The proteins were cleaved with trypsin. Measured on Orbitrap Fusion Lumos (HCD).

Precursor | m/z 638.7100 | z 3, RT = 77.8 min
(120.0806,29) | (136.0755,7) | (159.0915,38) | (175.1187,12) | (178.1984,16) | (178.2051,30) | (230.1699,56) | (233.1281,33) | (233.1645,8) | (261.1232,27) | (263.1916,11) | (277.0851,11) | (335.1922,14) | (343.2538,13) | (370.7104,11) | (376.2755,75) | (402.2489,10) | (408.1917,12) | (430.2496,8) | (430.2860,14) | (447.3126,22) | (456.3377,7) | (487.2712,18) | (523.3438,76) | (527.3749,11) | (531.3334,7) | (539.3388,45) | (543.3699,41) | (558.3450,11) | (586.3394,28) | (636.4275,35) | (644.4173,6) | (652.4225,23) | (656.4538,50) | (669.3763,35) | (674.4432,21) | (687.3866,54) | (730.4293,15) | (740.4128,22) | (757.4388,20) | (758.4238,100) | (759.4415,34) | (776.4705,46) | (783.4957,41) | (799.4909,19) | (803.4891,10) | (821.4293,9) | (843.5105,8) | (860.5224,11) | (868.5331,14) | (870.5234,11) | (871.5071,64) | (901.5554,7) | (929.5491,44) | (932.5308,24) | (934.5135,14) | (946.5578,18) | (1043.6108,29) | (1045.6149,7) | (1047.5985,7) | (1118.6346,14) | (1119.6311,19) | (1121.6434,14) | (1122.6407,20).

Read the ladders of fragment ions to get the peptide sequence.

Converting the precursor at m/z 638.7100 (3+) to neutral mass gives 1913.108 Da.

Here is the y series, read from the C-terminus and starting from water plus a proton (19.018):
y1 376.2755: +357.2577 = K(+229.16)
y2 523.3438: +147.0683 = F
y3 636.4275: +113.0837 = L/I
y4 783.4957: +147.0682 = F
y5 946.5578: +163.0621 = Y
y6 1043.6108: +97.0530 = P
Intact peptide (MH+) less the final y ion: 870.50 = unidentified residues

b series from the N-terminal end, starting value H+ (1.007):
b2 430.2496: +429.2423 = tentatively A + E, after taking off the terminal +229.16, order unknown
b3 487.2712: +57.0216 = G
b4 586.3394: +99.0682 = V
b5 687.3866: +101.0472 = T
b6 758.4238: +71.0372 = A
b7 871.5071: +113.0833 = L/I

So far the sequence reads [gap 429.2423]GVTALPYFLFK(tmt), with masses in place of the unread parts. Any L could be I.

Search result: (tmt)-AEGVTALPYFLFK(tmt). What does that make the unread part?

429.2423 Da is (tmt)-AE, whose residues add up to 429.243.
Calculated mass 1913.107 Da; observed 1913.108 Da.

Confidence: 99%
Assigned peaks:
mz,ion
758.42,b6
523.34,y2
376.28,y1
871.51,b7
230.17,whole tag
687.39,b5
783.50,y4
636.43,y3
669.38,b5-H2O
233.13,internal PY-CO
120.08,Imm-F
1043.61,y6
586.34,b4
261.12,internal PY
740.41,b6-H2O
946.56,y5
487.27,b3
730.43,a6
408.19,internal PYF
558.35,a4
430.25,b2
843.51,a7
136.08,Imm-Y